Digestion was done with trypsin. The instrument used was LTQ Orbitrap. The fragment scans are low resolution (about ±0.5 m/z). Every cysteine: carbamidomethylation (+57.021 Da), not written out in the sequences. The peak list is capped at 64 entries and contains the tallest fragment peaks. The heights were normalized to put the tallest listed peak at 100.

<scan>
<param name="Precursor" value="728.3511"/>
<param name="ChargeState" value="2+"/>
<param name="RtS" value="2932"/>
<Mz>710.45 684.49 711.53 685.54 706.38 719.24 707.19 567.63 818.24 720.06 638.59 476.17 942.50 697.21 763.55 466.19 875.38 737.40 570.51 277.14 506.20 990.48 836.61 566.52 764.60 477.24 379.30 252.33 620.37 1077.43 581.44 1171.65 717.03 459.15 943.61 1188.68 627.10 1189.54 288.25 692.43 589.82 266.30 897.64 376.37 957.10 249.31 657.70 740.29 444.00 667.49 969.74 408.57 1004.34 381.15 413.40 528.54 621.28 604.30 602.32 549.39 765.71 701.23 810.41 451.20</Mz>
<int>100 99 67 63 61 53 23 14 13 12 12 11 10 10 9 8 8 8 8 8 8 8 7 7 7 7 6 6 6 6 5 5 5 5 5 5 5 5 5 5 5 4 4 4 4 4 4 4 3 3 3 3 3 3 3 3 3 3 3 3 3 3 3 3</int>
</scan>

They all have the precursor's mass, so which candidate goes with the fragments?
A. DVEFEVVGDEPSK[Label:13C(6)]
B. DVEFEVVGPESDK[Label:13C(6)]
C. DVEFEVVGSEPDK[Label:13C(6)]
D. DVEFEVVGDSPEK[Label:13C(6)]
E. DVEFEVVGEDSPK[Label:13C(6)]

Candidate D. Looking at matched b and y ions, we get 11 for A, 10 for B, 10 for C, 13 for D and 10 for E.

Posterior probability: 99%
Assignments:
  818.24 b7
  638.59 y6
  466.19 y4
  875.38 b8
  737.40 y7
  990.48 b9
  379.30 y3
  1077.43 b10
  581.44 y5
  602.32 b5-18
  701.23 b6-18